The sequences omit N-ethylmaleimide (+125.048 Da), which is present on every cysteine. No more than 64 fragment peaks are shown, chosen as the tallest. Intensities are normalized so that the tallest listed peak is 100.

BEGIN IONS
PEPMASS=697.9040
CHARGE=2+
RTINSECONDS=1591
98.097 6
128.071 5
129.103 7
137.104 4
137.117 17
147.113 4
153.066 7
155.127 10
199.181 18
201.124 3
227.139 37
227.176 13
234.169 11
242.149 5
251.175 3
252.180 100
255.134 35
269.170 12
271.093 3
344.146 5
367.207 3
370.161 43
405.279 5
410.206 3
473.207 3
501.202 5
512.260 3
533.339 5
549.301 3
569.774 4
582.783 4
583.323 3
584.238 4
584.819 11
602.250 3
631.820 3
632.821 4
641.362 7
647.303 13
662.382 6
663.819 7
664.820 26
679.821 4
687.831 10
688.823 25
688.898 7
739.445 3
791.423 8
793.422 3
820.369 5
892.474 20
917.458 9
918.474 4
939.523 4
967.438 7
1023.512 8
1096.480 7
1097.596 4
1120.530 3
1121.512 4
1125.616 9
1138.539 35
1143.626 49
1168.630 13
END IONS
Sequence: ILAGTAEHVK[Label:13C(6)15N(2)]DPK[Label:13C(6)15N(2)], probability 99%
Modified residues: a heavy SILAC label on K10 and a heavy SILAC label on K13 | Elemental formula: C49[13C]12H103N13[15N]4O19 | Theoretical neutral mass: 1393.7900 Da | Precursor mass error: +2.5 ppm | Share of listed intensity explained: 41% | Bond coverage: 9 of 12 | Precursor neutral mass: 1393.793 Da | Order taken from the database: G4-T5, A6-E7, V9-K10
Peak identities: 137.117 = y1-H2O | 155.127 = y1 | 199.181 = a2 | 227.176 = b2 | 234.169 = y2-H2O | 242.149 = LAG internal | 252.180 = y2 | 367.207 = y3 | 549.301 = y10++ | 584.819 = y11++ | 641.362 = y12++ | 688.898 = precursor-H2O++ | 739.445 = y6 | 793.422 = b8 | 939.523 = y8 | 1097.596 = y10 | 1125.616 = b11-H2O | 1143.626 = b11 | 1168.630 = y11

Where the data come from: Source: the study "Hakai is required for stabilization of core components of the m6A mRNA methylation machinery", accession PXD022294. Sample organism: Drosophila melanogaster. Experimental condition: strain: S2R+; material: cells; silac mix: Hakai knockdown (heavy) vs lacZ control knockdown (light), forward. The digestion used trypsin. Fragmentation was carried out by HCD, with Q Exactive Plus as the instrument.